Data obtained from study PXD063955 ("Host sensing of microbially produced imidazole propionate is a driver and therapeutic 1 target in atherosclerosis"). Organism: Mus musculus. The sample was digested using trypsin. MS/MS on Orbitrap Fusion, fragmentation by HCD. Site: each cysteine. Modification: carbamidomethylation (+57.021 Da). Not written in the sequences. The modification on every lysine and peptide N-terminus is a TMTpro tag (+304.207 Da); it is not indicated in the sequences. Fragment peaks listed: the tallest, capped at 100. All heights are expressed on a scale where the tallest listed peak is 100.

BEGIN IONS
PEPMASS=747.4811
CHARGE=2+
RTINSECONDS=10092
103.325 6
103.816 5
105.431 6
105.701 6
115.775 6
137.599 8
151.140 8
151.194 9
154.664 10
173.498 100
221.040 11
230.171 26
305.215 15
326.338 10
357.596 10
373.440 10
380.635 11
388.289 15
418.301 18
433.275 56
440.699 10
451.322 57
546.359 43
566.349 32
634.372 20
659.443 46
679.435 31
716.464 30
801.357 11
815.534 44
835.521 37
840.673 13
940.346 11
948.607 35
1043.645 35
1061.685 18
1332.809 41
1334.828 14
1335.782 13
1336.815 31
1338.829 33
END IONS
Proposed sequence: QILGVIDK (prob. 99%)
Modifications: only the fixed ones
Precursor mass error: +0.2 ppm
Matched intensity: 50%
Bond coverage: 7 of 7
Neutral mass: 1492.948 Da
Residues the ladder does not order: none
Annotated peaks: 305.22 [intact tag], 433.28 [b1], 451.32 [y1], 546.36 [b2], 566.35 [y2], 659.44 [b3], 679.44 [y3], 716.46 [b4], 815.53 [b5], 835.52 [y5], 948.61 [y6], 1043.65 [b7], 1061.69 [y7]